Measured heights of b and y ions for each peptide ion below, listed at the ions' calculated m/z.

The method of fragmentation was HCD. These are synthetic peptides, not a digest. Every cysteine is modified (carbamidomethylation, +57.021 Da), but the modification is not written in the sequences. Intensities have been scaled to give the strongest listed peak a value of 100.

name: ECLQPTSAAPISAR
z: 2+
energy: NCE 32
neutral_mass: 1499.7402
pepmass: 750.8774
mass_to_charge: [175.119,290.081,333.188,403.165,485.769,531.223,543.325,614.362,685.399,772.431,873.479,970.532,1098.590,1211.674]
intensity: [2,20,2,7,3,1,11,7,5,7,5,100,8,5]
assignment: ["y1","b2","y3","b3","y10++","b4","y5","y6","y7","y8","y9","y10","y11","y12"]

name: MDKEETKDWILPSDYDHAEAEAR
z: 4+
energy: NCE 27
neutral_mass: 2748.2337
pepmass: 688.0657
mass_to_charge: [175.119,246.156,247.075,392.191,446.236,454.197,489.216,491.892,504.212,531.236,575.278,582.255,632.265,633.255,638.798,646.315,680.792,695.340,706.336,734.303,737.334,749.350,783.374,792.355,793.876,835.063,844.895,862.398,873.405,886.916,944.429,977.424,983.941,1061.465,1163.504,1276.588,1360.576,1389.672]
intensity: [1,8,3,3,3,11,3,3,1,5,4,6,7,4,13,6,100,17,3,4,31,3,4,6,4,2,2,2,3,2,2,7,2,3,2,3,2,3]
assignment: ["y1","y2","b2","y7++","y4","y12+++","b8++","y13+++","b4","y9++","y5","b9++","y11++","b5","b10++","y6","y12++","b11++","y18+++","b6","y13++","y19+++","y7","b20+++","y14++","y21+++","b14++","b7","y22+++","y15++","y16++","b8","b16++","y9","b9","b10","y12","b11"]

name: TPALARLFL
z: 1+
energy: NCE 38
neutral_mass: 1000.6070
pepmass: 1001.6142
mass_to_charge: [199.108,270.145,279.170,383.229,454.266,548.355,610.367,619.393,723.451,732.477,803.514,870.520,900.567]
intensity: [40,100,10,37,21,12,41,17,9,5,4,8,26]
assignment: ["b2","b3","y2","b4","b5","y4","b6","y5","b7","y6","y7","b8","y8"]

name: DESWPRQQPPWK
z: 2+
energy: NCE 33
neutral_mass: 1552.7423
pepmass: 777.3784
mass_to_charge: [147.113,245.077,332.109,333.192,430.245,514.233,518.788,527.298,562.760,611.286,611.828,655.356,704.326,719.865,899.401,1027.459,1036.569,1124.512,1407.644]
intensity: [48,34,25,9,25,24,20,100,15,5,14,32,6,26,19,97,38,6,6]
assignment: ["y1","b2","b3","y2","y3","b8++","y8++","y4","b9++","b10++","y9++","y5","b11++","y11++","b7","b8","y8","b9","b11"]

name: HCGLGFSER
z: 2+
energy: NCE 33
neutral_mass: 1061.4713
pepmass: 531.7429
mass_to_charge: [175.119,298.097,304.162,355.118,391.194,463.213,468.202,525.224,538.262,595.283,672.292,708.367,759.324,765.389,888.367,925.420]
intensity: [30,55,1,4,3,5,6,2,4,22,3,10,2,90,2,100]
assignment: ["y1","b2","y2","b3","y3","y8++","b4","b5","y4","y5","b6","y6","b7","y7","b8","y8"]

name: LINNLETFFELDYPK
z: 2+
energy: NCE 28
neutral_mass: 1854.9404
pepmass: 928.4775
mass_to_charge: [147.113,227.175,244.166,341.218,407.229,455.261,522.256,568.345,635.340,697.388,701.350,764.383,815.393,871.935,911.451,1058.519,1159.567,1221.615,1288.610,1401.694,1515.737,1612.789,1629.780]
intensity: [5,31,41,18,28,28,17,28,15,7,3,19,7,5,36,34,74,4,100,29,18,9,27]
assignment: ["y1","b2","y2","b3","y3","b4","y4","b5","y5","b6","y11++","y6","y13++","y14++","y7","y8","y9","b10","y10","y11","y12","b13","y13"]

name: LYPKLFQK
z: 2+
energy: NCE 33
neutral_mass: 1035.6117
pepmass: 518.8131
mass_to_charge: [147.113,275.171,277.155,332.213,380.739,422.240,462.271,502.302,535.324,663.419,760.472,923.535]
intensity: [8,5,10,2,70,14,11,1,21,14,100,3]
assignment: ["y1","y2","b2","y5++","y6++","y3","y7++","b4","y4","y5","y6","y7"]

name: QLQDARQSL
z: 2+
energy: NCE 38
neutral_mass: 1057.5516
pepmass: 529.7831
mass_to_charge: [132.102,219.134,242.150,347.193,370.208,464.236,503.294,574.331,689.358,712.374,817.416,930.500]
intensity: [12,10,11,3,2,17,16,100,74,3,88,14]
assignment: ["y1","y2","b2","y3","b3","b8++","y4","y5","y6","b6","y7","y8"]

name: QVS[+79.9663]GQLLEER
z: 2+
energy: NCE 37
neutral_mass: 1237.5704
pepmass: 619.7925
mass_to_charge: [175.119,228.134,304.162,433.204,452.154,546.288,659.372,787.431,844.452,1011.451]
intensity: [57,6,79,74,7,88,100,20,46,6]
assignment: ["y1","b2","y2","y3","b4","y4","y5","y6","y7","y8"]

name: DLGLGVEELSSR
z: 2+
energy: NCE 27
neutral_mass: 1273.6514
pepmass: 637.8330
mass_to_charge: [175.119,229.118,262.151,286.140,349.183,399.224,438.725,456.245,462.267,495.267,523.777,555.314,580.320,591.310,684.356,720.352,819.421,876.442,989.526,1046.548]
intensity: [1,25,4,73,11,10,1,10,9,5,8,6,1,14,1,49,16,100,8,26]
assignment: ["y1","b2","y2","b3","y3","b4","y8++","b5","y4","y9++","y10++","b6","y11++","y5","b7","y6","y7","y8","y9","y10"]

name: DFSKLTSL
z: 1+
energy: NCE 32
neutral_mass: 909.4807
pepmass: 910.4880
mass_to_charge: [263.103,350.135,478.230,561.361,591.314,648.393,692.361,779.393]
intensity: [40,32,16,17,100,12,38,16]
assignment: ["b2","b3","b4","y5","b5","y6","b6","b7"]

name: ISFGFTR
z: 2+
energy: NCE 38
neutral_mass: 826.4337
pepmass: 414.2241
mass_to_charge: [175.119,201.123,276.167,423.235,480.257,627.325,714.357]
intensity: [76,22,7,8,53,55,100]
assignment: ["y1","b2","y2","y3","y4","y5","y6"]